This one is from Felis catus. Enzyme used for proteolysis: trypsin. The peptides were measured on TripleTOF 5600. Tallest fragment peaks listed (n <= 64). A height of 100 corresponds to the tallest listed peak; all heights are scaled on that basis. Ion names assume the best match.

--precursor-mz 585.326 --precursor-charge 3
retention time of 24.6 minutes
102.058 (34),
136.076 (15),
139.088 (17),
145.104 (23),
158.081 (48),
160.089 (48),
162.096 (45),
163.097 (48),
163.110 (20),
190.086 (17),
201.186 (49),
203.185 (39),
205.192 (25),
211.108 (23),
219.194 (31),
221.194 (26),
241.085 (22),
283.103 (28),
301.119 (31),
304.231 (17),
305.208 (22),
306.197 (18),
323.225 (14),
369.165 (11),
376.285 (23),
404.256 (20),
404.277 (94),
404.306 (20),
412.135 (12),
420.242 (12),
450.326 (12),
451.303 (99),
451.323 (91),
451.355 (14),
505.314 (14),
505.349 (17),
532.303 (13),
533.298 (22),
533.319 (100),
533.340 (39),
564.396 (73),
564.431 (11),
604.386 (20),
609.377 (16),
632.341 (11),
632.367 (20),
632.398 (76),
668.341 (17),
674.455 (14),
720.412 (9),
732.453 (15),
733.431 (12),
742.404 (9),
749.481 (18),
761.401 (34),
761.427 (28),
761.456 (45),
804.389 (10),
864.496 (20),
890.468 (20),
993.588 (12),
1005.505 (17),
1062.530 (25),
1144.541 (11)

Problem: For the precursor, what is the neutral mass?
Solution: Evaluating 3 × (m/z − 1.00728) gives 1752.956 Da.

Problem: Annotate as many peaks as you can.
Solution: 451.323 y1; 564.396 y2; 749.481 y4; 864.496 y5; 404.277 b1; 533.319 b2; 632.398 b3; 761.427 b4; 890.468 b5; 1005.505 b6; 1062.530 b7; 732.453 y4-NH3; 376.285 a1; 604.386 a3; 733.431 a4; 305.208 intact tag

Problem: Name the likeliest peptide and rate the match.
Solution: {"(+304.21)-VEVEEDGQLK(+304.21)": "very high, 99%"}

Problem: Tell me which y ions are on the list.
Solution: y1, y2, y4 and y5.

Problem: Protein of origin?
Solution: J domain-containing protein (DNAJB2, A0ABI8A3M4), residues 192 to 201.